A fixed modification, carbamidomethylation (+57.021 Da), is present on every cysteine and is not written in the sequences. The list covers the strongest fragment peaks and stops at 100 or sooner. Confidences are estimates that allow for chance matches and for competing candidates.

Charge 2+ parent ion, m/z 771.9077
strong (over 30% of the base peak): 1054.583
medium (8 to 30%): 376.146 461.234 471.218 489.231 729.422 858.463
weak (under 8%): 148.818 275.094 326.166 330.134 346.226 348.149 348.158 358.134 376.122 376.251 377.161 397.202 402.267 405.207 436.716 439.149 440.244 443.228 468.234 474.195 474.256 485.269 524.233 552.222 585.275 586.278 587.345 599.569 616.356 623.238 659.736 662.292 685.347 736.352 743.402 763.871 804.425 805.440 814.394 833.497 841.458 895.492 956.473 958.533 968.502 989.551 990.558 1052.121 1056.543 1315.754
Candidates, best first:
* [Gln->pyro-Glu]-QYTIPVEAALEAVR (prob. 90%)
Mods: cyclisation to pyroglutamate on the N-terminus | Calculated monoisotopic mass: 1541.8090 Da | Error: -5.3 ppm | Cleavages seen: 7 of 13 | Observed mass: 1541.801 Da | Stretches of unproven order: Q1-T3, E11-R14
Marked peaks: 348.158 a(3), 358.134 b(3)-H2O, 376.146 b(3), 461.234 a(4), 471.218 b(4)-H2O, 474.256 y(4), 489.231 b(4), 586.278 b(5), 587.345 y(5), 685.347 b(6), 729.422 y(7), 814.394 b(7), 858.463 y(8), 956.473 b(9), 1054.583 y(10)

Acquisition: Protein digestion was performed with trypsin.